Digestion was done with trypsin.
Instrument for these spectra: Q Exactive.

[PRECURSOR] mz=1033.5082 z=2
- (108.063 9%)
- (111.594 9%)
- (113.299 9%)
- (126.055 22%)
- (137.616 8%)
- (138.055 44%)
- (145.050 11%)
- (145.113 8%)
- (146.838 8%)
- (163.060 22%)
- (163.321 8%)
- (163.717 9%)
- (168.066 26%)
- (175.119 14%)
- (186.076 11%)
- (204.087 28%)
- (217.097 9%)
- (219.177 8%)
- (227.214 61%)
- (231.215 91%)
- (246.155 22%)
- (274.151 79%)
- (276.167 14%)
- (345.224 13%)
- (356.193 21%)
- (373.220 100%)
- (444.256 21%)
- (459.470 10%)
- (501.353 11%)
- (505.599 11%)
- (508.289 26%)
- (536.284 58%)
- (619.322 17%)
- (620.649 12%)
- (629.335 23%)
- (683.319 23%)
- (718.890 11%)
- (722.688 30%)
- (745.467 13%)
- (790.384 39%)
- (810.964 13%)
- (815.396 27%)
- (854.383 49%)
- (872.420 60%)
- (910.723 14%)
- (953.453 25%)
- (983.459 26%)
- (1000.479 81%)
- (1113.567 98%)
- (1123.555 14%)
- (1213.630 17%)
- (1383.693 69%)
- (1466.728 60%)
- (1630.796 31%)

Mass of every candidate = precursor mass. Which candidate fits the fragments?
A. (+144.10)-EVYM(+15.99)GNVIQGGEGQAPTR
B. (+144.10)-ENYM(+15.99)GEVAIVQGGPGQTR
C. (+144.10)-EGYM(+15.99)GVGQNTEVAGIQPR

Choice A ((+144.10)-EVYM(+15.99)GNVIQGGEGQAPTR).

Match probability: 0.99
Explained peaks: 175.119 = y1, 246.155 = a1, 274.151 = b1, 276.167 = y2, 345.224 = a2, 356.193 = y3-NH3, 373.220 = b2, 444.256 = y4, 508.289 = a3, 536.284 = b3, 619.322 = b4-CH4SO, 629.335 = y6, 683.319 = b4, 790.384 = b6-CH4SO, 815.396 = y8, 854.383 = b6, 872.420 = y9, 953.453 = b7, 983.459 = y10-NH3, 1000.479 = y10, 1113.567 = y11, 1383.693 = y14, 1466.728 = y15-CH4SO